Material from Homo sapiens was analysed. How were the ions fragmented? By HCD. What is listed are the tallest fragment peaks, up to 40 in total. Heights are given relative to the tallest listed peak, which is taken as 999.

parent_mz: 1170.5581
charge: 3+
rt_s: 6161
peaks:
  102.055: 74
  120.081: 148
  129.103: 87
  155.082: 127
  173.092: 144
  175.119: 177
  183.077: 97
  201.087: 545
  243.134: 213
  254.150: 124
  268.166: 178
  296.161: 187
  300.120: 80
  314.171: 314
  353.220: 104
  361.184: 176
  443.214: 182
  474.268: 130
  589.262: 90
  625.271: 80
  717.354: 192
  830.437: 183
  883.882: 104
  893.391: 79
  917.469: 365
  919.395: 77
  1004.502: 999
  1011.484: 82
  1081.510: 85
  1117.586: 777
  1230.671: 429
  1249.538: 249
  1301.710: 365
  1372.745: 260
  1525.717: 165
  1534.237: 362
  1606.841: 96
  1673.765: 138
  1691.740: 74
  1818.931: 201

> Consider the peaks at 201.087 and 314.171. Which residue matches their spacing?
The two peaks differ by 113.084; this matches leucine or isoleucine (L/I), residue mass 113.084.

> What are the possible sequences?
EAIEPGVVC(cam)AGHDNNQPDSFAALLSSLNELGER (99%)

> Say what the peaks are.
y9 at 1004.502; y10 at 1117.586; b2 at 201.087; y11 at 1230.671; y8 at 917.469; y12 at 1301.710; y29(2+) at 1534.237; b3 at 314.171; y13 at 1372.745; IE internal at 243.134; y17 at 1818.931; y6 at 717.354; b3-H2O at 296.161; y7 at 830.437; b4 at 443.214; y1 at 175.119; y3 at 361.184; y29-NH3(2+) at 1525.717; immonium F at 120.081; a2 at 173.092; y4 at 474.268; PG internal at 155.082; PGV internal at 254.150; PGVV internal at 353.220; b2-H2O at 183.077; y15 at 1606.841; PDSFAA internal at 589.262; PDS internal at 300.120; a1 at 102.055; b16 at 1691.740